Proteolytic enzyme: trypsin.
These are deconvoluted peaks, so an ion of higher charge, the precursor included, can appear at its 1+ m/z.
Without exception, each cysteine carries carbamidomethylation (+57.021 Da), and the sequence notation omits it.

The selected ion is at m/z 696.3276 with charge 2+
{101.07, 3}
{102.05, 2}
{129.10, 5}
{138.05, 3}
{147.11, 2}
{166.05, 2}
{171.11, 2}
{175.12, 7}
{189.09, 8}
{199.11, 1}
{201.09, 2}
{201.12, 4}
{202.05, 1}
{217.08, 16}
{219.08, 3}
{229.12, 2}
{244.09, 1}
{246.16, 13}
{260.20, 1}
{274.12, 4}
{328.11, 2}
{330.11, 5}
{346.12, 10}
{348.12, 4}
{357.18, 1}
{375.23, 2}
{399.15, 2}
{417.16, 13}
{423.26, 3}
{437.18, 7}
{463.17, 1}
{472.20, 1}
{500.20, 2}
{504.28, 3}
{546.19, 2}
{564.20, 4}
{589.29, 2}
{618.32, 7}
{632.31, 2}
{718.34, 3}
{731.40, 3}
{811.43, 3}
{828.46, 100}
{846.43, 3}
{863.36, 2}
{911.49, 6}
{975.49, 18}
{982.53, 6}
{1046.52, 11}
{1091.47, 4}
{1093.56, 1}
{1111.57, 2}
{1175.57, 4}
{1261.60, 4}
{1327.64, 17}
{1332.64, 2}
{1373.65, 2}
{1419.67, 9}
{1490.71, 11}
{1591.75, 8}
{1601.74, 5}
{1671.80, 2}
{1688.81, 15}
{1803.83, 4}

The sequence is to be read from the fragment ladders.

Neutral mass 1390.641 Da (precursor m/z 696.3276, 2+).

y series (read from the C-terminus; start 19.018, water plus a proton):
y1 175.12: +156.10 = R
y3 375.23: +200.11 = perhaps L/I + S, or T + V (order unknown)
y4 504.28: +129.05 = E
y5 618.32: +114.04 = N
y6 731.40: +113.08 = L/I
y7 828.46: +97.06 = P
y8 975.49: +147.03 = M(+15.99)
y9 1046.52: +71.03 = A
y10 1175.57: +129.05 = E
The whole peptide (MH+) lies 216.08 above the last y ion, matching perhaps D + T, or E + S (order unknown)

Start at 1.007 (a proton) and follow the b series from the N-terminus:
b2 217.08: +216.07 = perhaps D + T, or E + S (order unknown)
b3 346.12: +129.04 = E
b4 417.16: +71.04 = A
b5 564.20: +147.04 = M(+15.99)

What the steps support is <216.07>EAM[Oxidation]PLNE<200.11>R; they leave the rest open. L = Leu or Ile.

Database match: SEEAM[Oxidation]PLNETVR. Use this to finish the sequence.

- SE: calculated 216.075, observed 216.07
- TV: calculated 200.116, observed 200.11
Calculated mass 1390.640 Da; observed 1390.641 Da.

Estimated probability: 0.99
Ion assignments: immonium E at 102.05 | y(1) at 175.12 | a(2) at 189.09 | int. EA at 201.09 | int. TV at 201.12 | b(2) at 217.08 | int. AM[Oxidation] at 219.08 | int. NE at 244.09 | b(3)-H2O at 328.11 | int. EAM[Oxidation]-H2O at 330.11 | b(3) at 346.12 | int. EAM[Oxidation] at 348.12 | int. LNE at 357.18 | y(3) at 375.23 | b(4)-H2O at 399.15 | b(4) at 417.16 | b(5)-CH4SO at 500.20 | y(4) at 504.28 | b(5)-H2O at 546.19 | b(5) at 564.20 | y(5) at 618.32 | y(6) at 731.40 | y(7)-NH3 at 811.43 | y(7) at 828.46 | y(8)-CH4SO at 911.49 | y(8) at 975.49 | y(9)-CH4SO at 982.53 | y(9) at 1046.52 | y(10)-CH4SO at 1111.57 | y(10) at 1175.57